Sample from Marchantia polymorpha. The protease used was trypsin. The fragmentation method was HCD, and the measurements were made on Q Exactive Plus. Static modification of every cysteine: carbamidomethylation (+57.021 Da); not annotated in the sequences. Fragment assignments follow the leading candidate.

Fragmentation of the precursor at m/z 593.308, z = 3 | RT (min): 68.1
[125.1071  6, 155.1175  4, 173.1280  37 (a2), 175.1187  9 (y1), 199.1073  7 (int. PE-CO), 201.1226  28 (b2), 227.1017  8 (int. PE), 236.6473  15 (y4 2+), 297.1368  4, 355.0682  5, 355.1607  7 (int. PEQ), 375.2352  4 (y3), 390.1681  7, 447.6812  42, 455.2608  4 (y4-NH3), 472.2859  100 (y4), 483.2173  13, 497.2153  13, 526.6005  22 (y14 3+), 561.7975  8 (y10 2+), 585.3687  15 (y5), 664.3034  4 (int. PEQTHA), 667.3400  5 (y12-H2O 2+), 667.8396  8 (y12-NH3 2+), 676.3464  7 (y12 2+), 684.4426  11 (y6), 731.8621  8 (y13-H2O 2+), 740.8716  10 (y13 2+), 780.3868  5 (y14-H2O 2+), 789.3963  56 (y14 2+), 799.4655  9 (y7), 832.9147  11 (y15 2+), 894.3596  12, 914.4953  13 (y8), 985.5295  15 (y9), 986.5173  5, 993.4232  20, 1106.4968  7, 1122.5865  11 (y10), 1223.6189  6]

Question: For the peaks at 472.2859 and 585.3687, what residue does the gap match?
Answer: The gap equals 113.0828 and corresponds to leucine or isoleucine (L/I), which has a residue mass of 113.0841.

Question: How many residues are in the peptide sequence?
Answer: Its length is 16 residues.

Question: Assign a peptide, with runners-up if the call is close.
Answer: {"LSPEQTHADDVIPSLR": "99%"}